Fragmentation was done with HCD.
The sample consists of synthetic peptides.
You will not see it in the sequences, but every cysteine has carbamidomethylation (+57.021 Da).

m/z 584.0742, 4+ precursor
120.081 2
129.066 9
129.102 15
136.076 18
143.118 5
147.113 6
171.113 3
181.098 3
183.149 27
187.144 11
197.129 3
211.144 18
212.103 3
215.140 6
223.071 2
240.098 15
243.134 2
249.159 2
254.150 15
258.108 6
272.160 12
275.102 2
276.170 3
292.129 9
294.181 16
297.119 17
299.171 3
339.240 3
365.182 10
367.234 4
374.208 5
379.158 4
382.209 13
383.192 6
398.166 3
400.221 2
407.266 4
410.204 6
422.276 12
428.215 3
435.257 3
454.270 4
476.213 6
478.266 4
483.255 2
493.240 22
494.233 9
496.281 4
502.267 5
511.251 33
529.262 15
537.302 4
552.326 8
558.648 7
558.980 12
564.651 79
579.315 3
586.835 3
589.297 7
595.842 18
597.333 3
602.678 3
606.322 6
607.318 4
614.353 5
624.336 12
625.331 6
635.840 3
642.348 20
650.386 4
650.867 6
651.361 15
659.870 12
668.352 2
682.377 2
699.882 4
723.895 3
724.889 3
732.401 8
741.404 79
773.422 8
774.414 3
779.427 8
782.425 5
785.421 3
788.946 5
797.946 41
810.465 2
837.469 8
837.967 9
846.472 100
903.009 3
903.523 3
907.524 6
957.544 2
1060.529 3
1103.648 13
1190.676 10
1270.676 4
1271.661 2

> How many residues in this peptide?
20 residues.

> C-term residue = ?
Lysine [K].

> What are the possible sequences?
EQGLTLPLYQSPVKELDKFK
Probability correct: 99%
Competing matches: none found

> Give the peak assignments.
| m/z | ion |
|---|---|
| 147.113 | y1 +K |
| 294.181 | y2 +F |
| 422.276 | y3 +K |
| 537.302 | y4 +D |
| 650.386 | y5 +L |
| 779.427 | y6 +E |
| 907.524 | y7 +K |
| 454.270 | y7 2+ |
| 1103.648 | y9 +PV |
| 552.326 | y9 2+ |
| 1190.676 | y10 +S |
| 595.842 | y10 2+ |
| 659.870 | y11 2+ +Q |
| 741.404 | y12 2+ +Y |
| 797.946 | y13 2+ +L |
| 846.472 | y14 2+ +P |
| 564.651 | y14 3+ |
| 903.009 | y15 2+ +L |
| 258.108 | b2 +EQ |
| 428.215 | b4 +GL |
| 529.262 | b5 +T |
| 642.348 | b6 +L |
| 129.102 | y1-H2O |
| 276.170 | y2-H2O |
| 586.835 | y10-H2O 2+ |
| 650.867 | y11-H2O 2+ |
| 651.361 | y11-NH3 2+ |
| 732.401 | y12-H2O 2+ |
| 788.946 | y13-H2O 2+ |
| 837.469 | y14-H2O 2+ |
| 240.098 | b2-H2O |
| 297.119 | b3-H2O |
| 410.204 | b4-H2O |
| 511.251 | b5-H2O |
| 624.336 | b6-H2O |
| 400.221 | a4 |
| 614.353 | a6 |
| 143.118 | int GL-CO |
| 171.113 | int GL |
| 183.149 | int LP-CO |
| 187.144 | int LT-CO |
| 197.129 | int PV |
| 211.144 | int LP |
| 215.140 | int LT |
| 243.134 | int EL |
| 254.150 | int GLT-H2O |
| 272.160 | int GLT |
| 292.129 | int YQ |
| 299.171 | int QGL |
| 374.208 | int PLY |
| 379.158 | int YQS |
| 476.213 | int YQSP |
| 502.267 | int PLYQ |
| 589.297 | int PLYQS |
| 682.377 | int PVKELD |
| 120.081 | immonium F |
| 136.076 | immonium Y |
| 837.967 | y14-H2O 2+ 13C |

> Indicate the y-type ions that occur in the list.
y1, y2, y3, y4, y5, y6, y7, y9, y10, y11, y12, y13, y14 and y15.

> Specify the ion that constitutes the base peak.
The annotation at m/z 846.472 is y14 2+, which stands for the last 14 residues (PLYQSPVKELDKFK), charge 2+.

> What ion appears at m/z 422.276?
That's y3 at m/z 422.276, in other words the last 3 residues (KFK), charge 1+.

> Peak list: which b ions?
b2, b4, b5 and b6.